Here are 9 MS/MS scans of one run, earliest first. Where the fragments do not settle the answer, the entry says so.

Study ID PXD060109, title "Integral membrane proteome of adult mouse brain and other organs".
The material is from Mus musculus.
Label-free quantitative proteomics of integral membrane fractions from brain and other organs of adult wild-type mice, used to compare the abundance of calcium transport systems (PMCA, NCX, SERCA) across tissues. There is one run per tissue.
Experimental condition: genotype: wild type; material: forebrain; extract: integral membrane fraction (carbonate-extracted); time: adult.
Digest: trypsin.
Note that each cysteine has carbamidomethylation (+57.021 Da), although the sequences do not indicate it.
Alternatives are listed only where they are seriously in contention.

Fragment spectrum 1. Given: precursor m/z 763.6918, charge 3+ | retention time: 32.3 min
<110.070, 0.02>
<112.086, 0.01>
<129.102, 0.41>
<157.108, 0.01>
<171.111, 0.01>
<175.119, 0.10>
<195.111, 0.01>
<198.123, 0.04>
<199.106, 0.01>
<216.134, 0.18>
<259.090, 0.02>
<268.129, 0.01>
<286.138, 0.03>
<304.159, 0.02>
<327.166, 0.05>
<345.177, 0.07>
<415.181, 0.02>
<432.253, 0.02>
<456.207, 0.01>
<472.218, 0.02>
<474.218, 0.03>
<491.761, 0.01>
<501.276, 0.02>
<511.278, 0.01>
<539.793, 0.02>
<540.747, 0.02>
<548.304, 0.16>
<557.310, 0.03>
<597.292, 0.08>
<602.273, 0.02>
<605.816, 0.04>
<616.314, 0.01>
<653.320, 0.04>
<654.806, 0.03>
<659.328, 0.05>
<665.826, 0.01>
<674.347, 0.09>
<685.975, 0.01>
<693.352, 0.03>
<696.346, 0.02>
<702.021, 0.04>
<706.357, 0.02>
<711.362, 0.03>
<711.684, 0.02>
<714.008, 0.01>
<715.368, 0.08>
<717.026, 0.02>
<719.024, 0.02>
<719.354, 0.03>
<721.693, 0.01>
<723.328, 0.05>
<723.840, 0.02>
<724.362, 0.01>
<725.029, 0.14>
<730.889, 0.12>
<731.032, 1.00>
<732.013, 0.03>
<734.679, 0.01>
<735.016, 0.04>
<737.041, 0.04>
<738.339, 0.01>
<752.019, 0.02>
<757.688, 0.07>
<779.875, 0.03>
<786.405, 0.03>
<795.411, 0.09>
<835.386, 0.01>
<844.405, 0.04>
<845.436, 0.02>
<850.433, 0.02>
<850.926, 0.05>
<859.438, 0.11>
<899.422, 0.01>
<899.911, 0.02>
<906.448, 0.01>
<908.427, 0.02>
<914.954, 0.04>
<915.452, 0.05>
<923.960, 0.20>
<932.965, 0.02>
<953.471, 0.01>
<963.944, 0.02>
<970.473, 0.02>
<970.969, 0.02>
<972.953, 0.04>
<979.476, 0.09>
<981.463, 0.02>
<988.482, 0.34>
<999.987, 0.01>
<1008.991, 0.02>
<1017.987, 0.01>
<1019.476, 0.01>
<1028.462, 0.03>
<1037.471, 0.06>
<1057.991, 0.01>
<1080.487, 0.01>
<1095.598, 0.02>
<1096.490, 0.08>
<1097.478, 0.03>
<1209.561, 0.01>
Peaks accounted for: R-NH3 immonium (112.086); y1-H2O (157.108); y1 (175.119); b4-H2O (456.207); b4 (474.218); b12-H2O++ (665.826); prec-H2O+++ (757.688); y16-H2O++ (899.422); b16++ (899.911); y16++ (908.427); b17++ (963.944); b8-H2O (970.473); b8 (988.482); y9 (1028.462); b19++ (1057.991)
Suggested sequence: KEESVRMQSSVSESSFQMGR
Probability: 85%
Not ruled out: none of these - 15%
Chemical formula: C92H153N29O35S2
Matched intensity: 14%
Protein: Synaptopodin-2 (Synpo2, Q91YE8)
Order not shown by the fragments: K1-S4, V5-Q8, S9-V11, S12-F16, M18-G19

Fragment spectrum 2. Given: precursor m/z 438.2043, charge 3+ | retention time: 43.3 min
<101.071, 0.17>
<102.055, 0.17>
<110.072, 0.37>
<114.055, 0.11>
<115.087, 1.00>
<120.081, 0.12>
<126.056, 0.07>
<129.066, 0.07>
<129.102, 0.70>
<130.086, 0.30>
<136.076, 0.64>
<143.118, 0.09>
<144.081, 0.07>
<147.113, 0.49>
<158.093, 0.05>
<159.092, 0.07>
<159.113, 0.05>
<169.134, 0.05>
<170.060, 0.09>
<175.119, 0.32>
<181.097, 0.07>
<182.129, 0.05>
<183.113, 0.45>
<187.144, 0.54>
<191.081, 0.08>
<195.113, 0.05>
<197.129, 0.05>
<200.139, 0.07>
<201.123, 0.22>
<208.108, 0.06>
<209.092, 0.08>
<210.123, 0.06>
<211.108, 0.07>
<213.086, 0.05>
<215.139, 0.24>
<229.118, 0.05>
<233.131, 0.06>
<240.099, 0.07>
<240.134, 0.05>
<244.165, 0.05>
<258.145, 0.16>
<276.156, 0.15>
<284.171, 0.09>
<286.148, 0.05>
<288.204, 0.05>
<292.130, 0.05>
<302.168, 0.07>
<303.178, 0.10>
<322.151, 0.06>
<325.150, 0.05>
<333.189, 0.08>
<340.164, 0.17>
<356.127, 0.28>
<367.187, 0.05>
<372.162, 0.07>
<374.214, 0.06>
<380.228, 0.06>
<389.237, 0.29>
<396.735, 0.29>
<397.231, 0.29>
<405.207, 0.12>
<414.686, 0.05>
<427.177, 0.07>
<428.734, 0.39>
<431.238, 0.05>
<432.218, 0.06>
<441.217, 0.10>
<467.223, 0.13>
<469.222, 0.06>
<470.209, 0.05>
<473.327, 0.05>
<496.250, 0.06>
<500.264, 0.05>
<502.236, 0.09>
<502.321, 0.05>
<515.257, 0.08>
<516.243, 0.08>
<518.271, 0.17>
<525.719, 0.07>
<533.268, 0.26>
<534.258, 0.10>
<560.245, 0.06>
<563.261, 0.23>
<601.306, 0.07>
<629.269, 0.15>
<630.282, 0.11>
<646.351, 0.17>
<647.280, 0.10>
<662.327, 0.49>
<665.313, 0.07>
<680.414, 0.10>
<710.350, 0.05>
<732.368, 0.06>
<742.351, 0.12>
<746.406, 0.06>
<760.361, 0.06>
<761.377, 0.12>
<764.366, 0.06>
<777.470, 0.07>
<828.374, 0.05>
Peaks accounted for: a1 (101.071); E immonium (102.055); H immonium (110.072); F immonium (120.081); y1-H2O (129.102); y1-NH3 (130.086); Y immonium (136.076); y1 (147.113); a2 (200.139); b2-H2O (210.123); b2-NH3 (211.108); y2 (284.171); y6++ (414.686); y3 (431.238); b4-H2O (467.223); y7-NH3++ (470.209); y4-H2O (500.264); y4 (518.271); y5-CH4SO (601.306); b5-H2O (630.282); y5 (665.313); y6 (828.374)
Suggested sequence: QVEQYM[+15.9949]SFHK
Probability: 99%
Chemical formula: C58H85N15O18S
Matched intensity: 29%
Order not shown by the fragments: Q1-Q4

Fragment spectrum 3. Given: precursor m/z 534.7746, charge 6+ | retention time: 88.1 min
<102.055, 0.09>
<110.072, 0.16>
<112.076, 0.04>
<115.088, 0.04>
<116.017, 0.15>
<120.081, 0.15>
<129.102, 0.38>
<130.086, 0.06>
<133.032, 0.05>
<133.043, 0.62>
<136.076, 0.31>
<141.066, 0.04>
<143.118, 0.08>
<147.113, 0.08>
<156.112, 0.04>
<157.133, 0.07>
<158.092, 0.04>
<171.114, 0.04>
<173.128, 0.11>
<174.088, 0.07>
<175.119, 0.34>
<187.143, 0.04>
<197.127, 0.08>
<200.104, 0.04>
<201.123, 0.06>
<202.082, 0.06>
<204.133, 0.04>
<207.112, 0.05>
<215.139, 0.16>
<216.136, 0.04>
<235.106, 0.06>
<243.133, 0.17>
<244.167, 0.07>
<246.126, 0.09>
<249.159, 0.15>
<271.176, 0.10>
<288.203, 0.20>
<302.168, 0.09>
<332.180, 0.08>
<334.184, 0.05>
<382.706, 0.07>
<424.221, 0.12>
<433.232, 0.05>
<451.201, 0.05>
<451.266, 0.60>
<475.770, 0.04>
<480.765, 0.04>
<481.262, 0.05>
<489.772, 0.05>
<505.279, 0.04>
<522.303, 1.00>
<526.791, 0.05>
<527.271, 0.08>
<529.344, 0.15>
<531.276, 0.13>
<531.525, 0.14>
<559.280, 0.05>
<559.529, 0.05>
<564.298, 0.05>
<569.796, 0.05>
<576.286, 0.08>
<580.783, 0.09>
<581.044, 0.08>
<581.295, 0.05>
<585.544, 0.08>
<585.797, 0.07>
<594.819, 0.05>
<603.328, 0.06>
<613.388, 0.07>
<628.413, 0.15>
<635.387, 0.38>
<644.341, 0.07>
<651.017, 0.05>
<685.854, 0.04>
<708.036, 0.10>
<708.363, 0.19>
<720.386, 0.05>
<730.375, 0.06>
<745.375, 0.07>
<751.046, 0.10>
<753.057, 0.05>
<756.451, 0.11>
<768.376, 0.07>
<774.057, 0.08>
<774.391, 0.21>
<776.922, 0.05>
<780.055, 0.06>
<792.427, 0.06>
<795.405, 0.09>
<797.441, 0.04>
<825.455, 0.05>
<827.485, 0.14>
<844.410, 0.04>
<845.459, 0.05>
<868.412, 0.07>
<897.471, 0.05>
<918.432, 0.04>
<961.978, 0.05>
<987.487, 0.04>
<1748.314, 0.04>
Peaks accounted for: E immonium (102.055); H immonium (110.072); C(cam) immonium (133.043); Y immonium (136.076); y1-NH3 (158.092); a2 (174.088); y1 (175.119); TI-CO internal (187.143); PV internal (197.127); b2 (202.082); AY-CO internal (207.112); TI internal (215.139); SK internal (216.136); AY internal (235.106); y2-NH3 (271.176); y2 (288.203); b6++ (332.180); b7++ (382.706); b8-H2O++ (424.221); b8++ (433.232); y3 (451.266); b9-H2O++ (480.765); b9-NH3++ (481.262); b9++ (489.772); y4-NH3 (505.279); y4 (522.303); b11-NH3++ (594.819); b11++ (603.328); y5 (635.387); b19+++ (708.036); b13++ (720.386); PHIHLM[+15.9949] internal (745.375); b20+++ (751.046); b14++ (776.922); b21+++ (780.055); y6 (795.405); b15++ (845.459)
Suggested sequence: NSKPVHTTILNPHIHLM[+15.9949]GDESACIAYIR
Probability: 99%
Chemical formula: C139H223N41O42S2
Matched intensity: 52%
Protein: Calcium/calmodulin-dependent protein kinase type II subunit alpha (Camk2a, P11798)
Order not shown by the fragments: N1-S2, K3-H6, L10-N11, P12-H13, L16-D19

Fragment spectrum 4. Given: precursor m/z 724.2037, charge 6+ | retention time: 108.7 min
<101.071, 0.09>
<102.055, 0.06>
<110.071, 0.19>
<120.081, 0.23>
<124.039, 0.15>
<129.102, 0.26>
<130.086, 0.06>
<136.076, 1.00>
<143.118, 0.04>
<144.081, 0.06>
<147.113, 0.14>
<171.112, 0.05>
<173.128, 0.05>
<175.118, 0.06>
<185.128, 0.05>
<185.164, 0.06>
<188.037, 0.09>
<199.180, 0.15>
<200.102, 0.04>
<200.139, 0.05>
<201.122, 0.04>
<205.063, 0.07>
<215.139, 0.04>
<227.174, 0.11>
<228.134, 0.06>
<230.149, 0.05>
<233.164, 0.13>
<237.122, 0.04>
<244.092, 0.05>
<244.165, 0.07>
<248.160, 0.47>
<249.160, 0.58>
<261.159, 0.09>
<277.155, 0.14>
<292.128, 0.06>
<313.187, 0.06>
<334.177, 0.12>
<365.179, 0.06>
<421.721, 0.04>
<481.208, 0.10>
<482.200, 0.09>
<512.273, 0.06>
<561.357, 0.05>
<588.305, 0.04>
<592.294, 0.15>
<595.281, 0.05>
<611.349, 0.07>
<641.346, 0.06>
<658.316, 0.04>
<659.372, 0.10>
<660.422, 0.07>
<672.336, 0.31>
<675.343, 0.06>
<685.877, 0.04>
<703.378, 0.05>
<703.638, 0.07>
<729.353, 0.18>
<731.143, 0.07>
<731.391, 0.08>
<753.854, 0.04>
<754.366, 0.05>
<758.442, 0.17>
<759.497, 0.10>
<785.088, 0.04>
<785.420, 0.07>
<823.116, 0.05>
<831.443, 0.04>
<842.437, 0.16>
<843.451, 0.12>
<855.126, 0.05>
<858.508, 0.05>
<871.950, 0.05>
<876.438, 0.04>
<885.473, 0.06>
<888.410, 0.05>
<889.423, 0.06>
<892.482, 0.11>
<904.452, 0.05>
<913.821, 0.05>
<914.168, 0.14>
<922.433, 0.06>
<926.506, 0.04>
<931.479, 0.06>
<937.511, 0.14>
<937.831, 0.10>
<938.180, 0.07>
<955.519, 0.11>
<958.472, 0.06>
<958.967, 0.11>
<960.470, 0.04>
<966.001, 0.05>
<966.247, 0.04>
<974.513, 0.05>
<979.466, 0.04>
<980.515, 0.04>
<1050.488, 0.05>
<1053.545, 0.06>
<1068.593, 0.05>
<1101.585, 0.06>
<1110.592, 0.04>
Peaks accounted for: Q immonium (101.071); E immonium (102.055); H immonium (110.071); y1-H2O (129.102); y1-NH3 (130.086); Y immonium (136.076); LG-CO internal (143.118); y1 (147.113); LG internal (171.112); LL-CO internal (199.180); QA internal (200.102); NI-CO internal (200.139); GM[+15.9949] internal (205.063); LL internal (227.174); NI internal (228.134); y2-H2O (230.149); EN internal (244.092); y2 (248.160); a2 (249.160); b2 (277.155); YQ internal (292.128); PSK internal (313.187); b3 (334.177); y7++ (365.179); y8++ (421.721); b4 (481.208); y6 (592.294); y7 (729.353); y21+++ (785.088); y21+++ M+1 (785.420); y8 (842.437); y25+++ (913.821); b8 (922.433); y17++ (926.506); y26+++ (937.511); y9 (955.519); y10 (1068.593)
Suggested sequence: YLGM[+15.9949]PSKEESTYQASSVLHNIHGLKEENLLIIHGTADTK
Probability: 90%
Chemical formula: C190H303N51O63S
Matched intensity: 53%
Protein: Inactive dipeptidyl peptidase 10 (Dpp10, Q6NXK7)
Order not shown by the fragments: Y1-L2, P5-E8, E9-Q13, S15-L18, H19-H22, G23-L29, G34-D37

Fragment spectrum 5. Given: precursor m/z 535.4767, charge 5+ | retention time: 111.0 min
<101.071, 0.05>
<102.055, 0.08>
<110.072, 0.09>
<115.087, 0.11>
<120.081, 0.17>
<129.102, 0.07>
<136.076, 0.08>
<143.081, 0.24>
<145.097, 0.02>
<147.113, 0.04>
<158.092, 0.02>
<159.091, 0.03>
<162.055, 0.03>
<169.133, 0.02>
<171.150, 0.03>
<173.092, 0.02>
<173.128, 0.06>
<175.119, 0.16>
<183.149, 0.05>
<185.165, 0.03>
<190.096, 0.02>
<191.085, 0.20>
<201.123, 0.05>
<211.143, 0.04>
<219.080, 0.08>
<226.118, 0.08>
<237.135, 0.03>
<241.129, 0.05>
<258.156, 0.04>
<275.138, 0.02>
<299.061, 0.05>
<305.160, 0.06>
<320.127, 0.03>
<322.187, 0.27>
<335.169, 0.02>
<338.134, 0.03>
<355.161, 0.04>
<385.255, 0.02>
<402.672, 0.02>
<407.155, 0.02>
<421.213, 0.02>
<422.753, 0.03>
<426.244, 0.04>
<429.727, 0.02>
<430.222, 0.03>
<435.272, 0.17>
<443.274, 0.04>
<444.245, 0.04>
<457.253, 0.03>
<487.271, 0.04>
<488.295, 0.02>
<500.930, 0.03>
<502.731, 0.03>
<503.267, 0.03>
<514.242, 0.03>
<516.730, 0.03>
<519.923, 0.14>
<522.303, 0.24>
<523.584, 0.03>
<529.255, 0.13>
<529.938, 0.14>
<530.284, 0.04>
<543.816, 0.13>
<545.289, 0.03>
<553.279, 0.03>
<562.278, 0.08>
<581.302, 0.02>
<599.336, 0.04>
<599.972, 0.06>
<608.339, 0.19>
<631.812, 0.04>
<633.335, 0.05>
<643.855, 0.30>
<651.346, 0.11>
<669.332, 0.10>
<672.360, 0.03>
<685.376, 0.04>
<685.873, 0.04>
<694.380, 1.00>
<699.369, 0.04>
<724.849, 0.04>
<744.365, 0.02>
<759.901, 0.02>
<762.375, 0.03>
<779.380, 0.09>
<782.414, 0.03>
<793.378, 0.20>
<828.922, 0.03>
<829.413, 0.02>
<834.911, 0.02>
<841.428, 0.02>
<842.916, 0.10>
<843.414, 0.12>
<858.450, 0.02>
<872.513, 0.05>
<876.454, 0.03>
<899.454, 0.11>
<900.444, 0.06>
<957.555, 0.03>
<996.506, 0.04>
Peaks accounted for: Q immonium (101.071); E immonium (102.055); H immonium (110.072); F immonium (120.081); y1-NH3 (158.092); W immonium (159.091); y1 (175.119); b2-NH3 (241.129); b2 (258.156); y2-NH3 (305.160); y2 (322.187); b6++ (335.169); PQE internal (355.161); b4 (426.244); y7-H2O++ (429.727); y7-NH3++ (430.222); y3 (435.272); y4 (522.303); b13+++ (529.255); b14+++ (562.278); b15+++ (599.972); b11++ (631.812); y5-H2O (633.335); y5 (651.346); b6 (669.332); b12++ (724.849); y6-NH3 (762.375); b7 (782.414); b13++ (793.378); b14++ (842.916); b14++ M+1 (843.414); y7-H2O (858.450); y7 (876.454); b15++ (899.454); b9 (996.506)
Suggested sequence: TRPAQDLVDHEWHVLPQESIFR
Probability: 99%
Chemical formula: C120H181N35O35
Matched intensity: 39%
Protein: Acetylcholinesterase (Ache, P21836)
Order not shown by the fragments: T1-R2, P3-A4, Q5-D6, V8-D9, H10-E11, P16-Q17

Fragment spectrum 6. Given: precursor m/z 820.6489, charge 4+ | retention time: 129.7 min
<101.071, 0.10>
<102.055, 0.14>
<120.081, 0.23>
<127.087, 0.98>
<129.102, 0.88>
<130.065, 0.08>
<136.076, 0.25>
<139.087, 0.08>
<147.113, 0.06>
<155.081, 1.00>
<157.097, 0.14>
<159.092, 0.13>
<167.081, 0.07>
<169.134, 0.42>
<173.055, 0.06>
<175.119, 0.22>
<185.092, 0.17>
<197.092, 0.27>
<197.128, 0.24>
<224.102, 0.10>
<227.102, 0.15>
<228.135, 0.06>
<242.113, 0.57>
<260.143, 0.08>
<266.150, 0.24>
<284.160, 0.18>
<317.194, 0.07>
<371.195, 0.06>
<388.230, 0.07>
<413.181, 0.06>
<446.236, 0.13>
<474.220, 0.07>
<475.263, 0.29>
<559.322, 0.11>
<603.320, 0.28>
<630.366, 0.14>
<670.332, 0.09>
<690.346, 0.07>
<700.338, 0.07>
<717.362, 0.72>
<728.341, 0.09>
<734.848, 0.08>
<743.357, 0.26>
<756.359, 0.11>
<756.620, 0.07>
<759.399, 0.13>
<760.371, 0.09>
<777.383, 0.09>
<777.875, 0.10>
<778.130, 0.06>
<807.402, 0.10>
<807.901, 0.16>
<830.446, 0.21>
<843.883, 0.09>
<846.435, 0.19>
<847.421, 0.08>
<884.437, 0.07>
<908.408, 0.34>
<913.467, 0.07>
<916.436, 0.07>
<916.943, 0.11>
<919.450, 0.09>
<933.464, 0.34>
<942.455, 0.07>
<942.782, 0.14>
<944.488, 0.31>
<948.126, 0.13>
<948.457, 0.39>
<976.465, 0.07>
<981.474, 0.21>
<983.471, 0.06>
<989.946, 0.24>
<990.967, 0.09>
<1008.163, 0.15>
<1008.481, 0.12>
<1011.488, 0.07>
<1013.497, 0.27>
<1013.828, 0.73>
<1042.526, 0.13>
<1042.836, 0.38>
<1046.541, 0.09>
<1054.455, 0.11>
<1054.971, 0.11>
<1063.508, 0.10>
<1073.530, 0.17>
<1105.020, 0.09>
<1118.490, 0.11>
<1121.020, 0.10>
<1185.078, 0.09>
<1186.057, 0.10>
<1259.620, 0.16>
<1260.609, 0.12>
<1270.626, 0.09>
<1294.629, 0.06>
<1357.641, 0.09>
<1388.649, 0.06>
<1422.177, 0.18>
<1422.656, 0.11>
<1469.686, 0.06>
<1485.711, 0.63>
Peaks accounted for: Q immonium (101.071); E immonium (102.055); F immonium (120.081); a2 (127.087); b2 (155.081); PS-CO internal (157.097); W immonium (159.092); PS-H2O internal (167.081); PV-CO internal (169.134); y1 (175.119); PS internal (185.092); PV internal (197.128); b3-H2O (224.102); PE internal (227.102); NL internal (228.135); b3 (242.113); MK internal (260.143); SPV-H2O internal (266.150); SPV internal (284.160); y3 (388.230); PEW internal (413.181); y4 (475.263); y5 (603.320); y6-NH3 (700.338); y6 (717.362); y12-NH3++ (734.848); y12++ (743.357); y26++++ (760.371); y13++ (807.402); y13++ M+1 (807.901); y7 (830.446); y15++ (916.436); y15++ M+1 (916.943); y8 (944.488); y24+++ (948.126); y24+++ M+1 (948.457); y26+++ (1013.497); y26+++ M+1 (1013.828); y17++ (1063.508); y9 (1073.530); y18++ (1121.020); y19++ (1185.078); y10 (1259.620); y11 (1388.649); y12 (1485.711)
Suggested sequence: GPSPVSSEGIKDFFSMKPEWENLNQSNVR
Probability: 99%
Chemical formula: C144H219N39O47S
Matched intensity: 60%
Protein: Solute carrier family 12 member 5 (Slc12a5, Q91V14)
Order not shown by the fragments: G1-P2, P4-V5, S6-I10, S15-M16, N27-V28

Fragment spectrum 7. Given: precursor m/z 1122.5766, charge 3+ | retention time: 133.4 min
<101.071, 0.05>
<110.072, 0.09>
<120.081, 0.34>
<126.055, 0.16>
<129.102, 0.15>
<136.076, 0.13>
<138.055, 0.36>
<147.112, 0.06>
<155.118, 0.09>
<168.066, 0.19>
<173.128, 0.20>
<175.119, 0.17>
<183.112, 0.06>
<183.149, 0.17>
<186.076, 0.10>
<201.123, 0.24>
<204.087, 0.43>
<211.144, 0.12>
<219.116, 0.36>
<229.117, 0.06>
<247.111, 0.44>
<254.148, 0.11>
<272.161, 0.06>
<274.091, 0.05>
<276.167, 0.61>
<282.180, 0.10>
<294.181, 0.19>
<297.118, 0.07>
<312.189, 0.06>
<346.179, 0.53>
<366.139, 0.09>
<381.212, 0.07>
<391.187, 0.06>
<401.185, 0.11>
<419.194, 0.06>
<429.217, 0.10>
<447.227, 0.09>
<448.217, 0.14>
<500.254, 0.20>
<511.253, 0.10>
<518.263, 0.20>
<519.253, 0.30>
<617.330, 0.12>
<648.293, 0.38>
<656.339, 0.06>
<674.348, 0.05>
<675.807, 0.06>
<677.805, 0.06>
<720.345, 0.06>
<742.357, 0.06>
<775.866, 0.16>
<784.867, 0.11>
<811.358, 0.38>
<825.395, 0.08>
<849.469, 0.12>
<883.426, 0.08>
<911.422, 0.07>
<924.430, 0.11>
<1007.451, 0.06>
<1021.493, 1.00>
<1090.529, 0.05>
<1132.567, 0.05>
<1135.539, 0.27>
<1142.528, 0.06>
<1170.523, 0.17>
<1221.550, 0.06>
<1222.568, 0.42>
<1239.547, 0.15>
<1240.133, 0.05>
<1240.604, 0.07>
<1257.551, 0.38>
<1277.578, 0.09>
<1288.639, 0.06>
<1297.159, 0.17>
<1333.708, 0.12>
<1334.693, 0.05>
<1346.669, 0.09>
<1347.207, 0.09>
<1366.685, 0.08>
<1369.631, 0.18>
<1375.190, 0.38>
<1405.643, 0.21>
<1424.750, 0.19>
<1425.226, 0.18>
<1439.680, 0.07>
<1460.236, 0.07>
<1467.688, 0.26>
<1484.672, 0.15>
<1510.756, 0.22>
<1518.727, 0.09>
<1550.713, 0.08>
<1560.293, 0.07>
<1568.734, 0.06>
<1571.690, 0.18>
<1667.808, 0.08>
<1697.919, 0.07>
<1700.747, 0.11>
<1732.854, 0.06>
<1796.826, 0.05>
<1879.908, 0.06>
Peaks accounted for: Q immonium (101.071); F immonium (120.081); y1-H2O (129.102); y1 (147.112); b2-CH4SO (183.112); a2 (219.116); b2 (247.111); VTA-H2O internal (254.148); VTA internal (272.161); b3-CH4SO (282.180); b3 (346.179); y3 (391.187); b4-H2O (429.217); b4 (447.227); b5-H2O (500.254); b5 (518.263); b6 (617.330); b7-H2O (656.339); b7 (674.348); y21++ (1132.567); y23++ (1240.133); y11 (1277.578); y24-NH3++ (1288.639); y24++ (1297.159); y25++ (1346.669); y26-NH3++ (1366.685); y26++ (1375.190); y13 (1405.643); y27++ (1424.750); y28++ (1460.236); y29++ (1510.756); y14 (1518.727); y30++ (1560.293); y16 (1732.854); y17 (1879.908)
Suggested sequence: M[+15.9949]VVTAVGVNSQTGIIFTLLGAGGEEEEKKDEK
Probability: 99%
Chemical formula: C145H241N37O52S
Matched intensity: 33%
Protein: Plasma membrane calcium-transporting ATPase 1 (Atp2b1, G5E829)
Order not shown by the fragments: M1-V2, S10-Q11, T12-I15, T17-L18, G20-A21, G22-K29, D30-E31

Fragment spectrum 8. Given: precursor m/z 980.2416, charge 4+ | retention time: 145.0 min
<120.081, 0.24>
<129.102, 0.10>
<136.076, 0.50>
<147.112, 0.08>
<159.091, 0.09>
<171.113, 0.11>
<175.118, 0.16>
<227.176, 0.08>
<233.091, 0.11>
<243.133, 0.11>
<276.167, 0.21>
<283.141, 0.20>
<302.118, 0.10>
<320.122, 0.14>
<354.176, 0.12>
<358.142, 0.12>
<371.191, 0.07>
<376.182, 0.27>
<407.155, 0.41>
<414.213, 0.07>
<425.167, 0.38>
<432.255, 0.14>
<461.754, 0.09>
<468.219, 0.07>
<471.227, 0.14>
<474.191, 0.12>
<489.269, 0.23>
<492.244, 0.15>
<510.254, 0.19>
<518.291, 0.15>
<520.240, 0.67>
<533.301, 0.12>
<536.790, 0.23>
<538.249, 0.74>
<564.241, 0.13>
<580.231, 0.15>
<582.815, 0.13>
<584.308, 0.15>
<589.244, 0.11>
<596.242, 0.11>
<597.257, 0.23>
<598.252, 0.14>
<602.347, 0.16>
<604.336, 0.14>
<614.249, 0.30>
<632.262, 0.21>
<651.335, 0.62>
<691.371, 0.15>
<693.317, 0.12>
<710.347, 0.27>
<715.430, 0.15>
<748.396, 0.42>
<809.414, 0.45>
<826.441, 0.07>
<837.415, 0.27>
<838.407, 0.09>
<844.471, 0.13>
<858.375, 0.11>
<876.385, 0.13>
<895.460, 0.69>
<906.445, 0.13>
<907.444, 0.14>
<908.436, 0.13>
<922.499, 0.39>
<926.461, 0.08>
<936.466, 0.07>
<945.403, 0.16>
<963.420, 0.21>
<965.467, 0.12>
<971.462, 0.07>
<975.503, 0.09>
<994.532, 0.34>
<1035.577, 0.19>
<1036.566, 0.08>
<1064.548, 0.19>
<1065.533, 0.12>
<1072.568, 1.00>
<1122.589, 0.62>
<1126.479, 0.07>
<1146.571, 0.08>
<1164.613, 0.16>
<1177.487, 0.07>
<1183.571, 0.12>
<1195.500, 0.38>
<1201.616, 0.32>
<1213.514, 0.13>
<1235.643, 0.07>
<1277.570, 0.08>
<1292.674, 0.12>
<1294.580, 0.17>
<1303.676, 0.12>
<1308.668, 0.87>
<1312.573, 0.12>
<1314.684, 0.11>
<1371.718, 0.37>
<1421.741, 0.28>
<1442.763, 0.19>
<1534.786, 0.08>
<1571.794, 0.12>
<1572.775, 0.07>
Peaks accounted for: F immonium (120.081); y1-H2O (129.102); Y immonium (136.076); y1 (147.112); PGQ internal (283.141); PGQA internal (354.176); EPM internal (358.142); LEAG internal (371.191); y3 (376.182); PGQAN internal (468.219); LEPM internal (471.227); b6 (474.191); y4 (489.269); y9++ (536.790); PMELL internal (584.308); y5 (602.347); b8-H2O (614.249); b8 (632.262); y6 (715.430); y7 (844.471); b10-H2O (858.375); b10 (876.385); b11-H2O (945.403); b11 (963.420); y8 (975.503); y9 (1072.568); b12 (1126.479); b13-H2O (1195.500); y10 (1201.616); b13 (1213.514); b14-H2O (1294.580); y24++ (1303.676); b14 (1312.573); y11 (1314.684); y12 (1371.718); y13 (1442.763); y14 (1571.794)
Suggested sequence: SGGSGQGTPFSYSVPGQANEIVLLEAGLEPMELLINDK
Probability: 99%
Chemical formula: C172H273N43O59S
Matched intensity: 36%
Order not shown by the fragments: S1-Q6, G7-T8, P9-F10, P15-L24, N36-D37

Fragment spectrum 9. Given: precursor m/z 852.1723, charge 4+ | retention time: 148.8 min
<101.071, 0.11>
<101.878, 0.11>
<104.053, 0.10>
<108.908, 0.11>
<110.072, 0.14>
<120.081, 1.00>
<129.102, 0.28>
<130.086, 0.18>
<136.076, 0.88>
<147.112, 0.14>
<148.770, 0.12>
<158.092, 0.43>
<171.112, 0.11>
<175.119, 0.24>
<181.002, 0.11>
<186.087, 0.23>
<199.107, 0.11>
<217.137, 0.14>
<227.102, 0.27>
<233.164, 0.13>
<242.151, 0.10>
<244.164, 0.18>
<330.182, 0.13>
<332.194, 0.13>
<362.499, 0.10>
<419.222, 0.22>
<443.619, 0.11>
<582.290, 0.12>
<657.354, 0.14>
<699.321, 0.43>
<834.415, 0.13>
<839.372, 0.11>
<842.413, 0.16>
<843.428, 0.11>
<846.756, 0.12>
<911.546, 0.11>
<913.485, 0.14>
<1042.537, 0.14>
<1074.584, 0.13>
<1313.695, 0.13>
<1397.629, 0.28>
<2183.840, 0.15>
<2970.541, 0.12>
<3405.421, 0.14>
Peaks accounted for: Q immonium (101.071); M immonium (104.053); H immonium (110.072); F immonium (120.081); y1-H2O (129.102); y1-NH3 (130.086); Y immonium (136.076); y1 (147.112); a2 (158.092); b2 (186.087); PE-CO internal (199.107); PE internal (227.102); y3 (332.194); y4 (419.222); y5 (582.290); y13++ (699.321); y7 (842.413); y13 (1397.629)
Suggested sequence: NAPSLLIHFINMFLFSYPESGNAM[+15.9949]LYSGQK
Probability: 60%
Not ruled out: none of these - 40%